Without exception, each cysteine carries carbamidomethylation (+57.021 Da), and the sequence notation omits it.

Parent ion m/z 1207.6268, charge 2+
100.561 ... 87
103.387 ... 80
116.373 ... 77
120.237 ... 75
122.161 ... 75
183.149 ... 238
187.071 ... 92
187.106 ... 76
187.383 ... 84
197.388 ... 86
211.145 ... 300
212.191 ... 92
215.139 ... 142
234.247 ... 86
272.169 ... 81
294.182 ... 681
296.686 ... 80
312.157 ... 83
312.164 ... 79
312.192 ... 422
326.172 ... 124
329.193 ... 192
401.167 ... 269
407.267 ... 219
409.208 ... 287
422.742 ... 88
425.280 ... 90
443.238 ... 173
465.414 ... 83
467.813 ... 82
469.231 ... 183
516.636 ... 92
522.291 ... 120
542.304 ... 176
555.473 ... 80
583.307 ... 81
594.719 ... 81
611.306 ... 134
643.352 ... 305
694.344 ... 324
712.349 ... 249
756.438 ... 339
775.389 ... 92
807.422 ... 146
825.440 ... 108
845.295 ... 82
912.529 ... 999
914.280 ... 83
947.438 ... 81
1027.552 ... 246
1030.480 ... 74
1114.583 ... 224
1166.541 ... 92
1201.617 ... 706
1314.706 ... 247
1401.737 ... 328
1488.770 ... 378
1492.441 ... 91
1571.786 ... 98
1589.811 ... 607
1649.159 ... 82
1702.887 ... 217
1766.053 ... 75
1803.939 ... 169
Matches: {"ADVDPLTITSSLSSDGVLTVNGPR": "99%"}
Elemental formula: C102H172N28O39
Calculated mass: 2413.2336 Da
Share of listed intensity explained: 75%
Backbone bonds with an ion: 18 of 23
Source protein: Alpha-crystallin B chain (CRYAB, P02511)
Precursor neutral mass: 2413.239 Da
Marked peaks:
183.149,int(PL-CO)
187.071,b2
211.145,int(PL)
215.139,int(LT)
272.169,y2
294.182,int(PLT-H2O)
312.157,int(VDP)
312.164,y3-NH3
312.192,int(PLT)
326.172,int(DPL)
329.193,y3
401.167,b4
443.238,y4
542.304,y5
583.307,a6
611.306,b6
643.352,y6
694.344,b7-H2O
712.349,b7
756.438,y7
807.422,b8-H2O
825.440,b8
912.529,y9
1027.552,y10
1114.583,y11
1201.617,y12
1314.706,y13
1401.737,y14
1488.770,y15
1571.786,y16-H2O
1589.811,y16
1702.887,y17
1803.939,y18

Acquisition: Species: Homo sapiens. The sample: clinical group: histologically normal; time: adult; material: kidney; extract: basic reversed-phase peptide fractionation; method: basic reversed-phase fractionation, LTQ Orbitrap Velos; fraction: 13. Fragmentation used: HCD.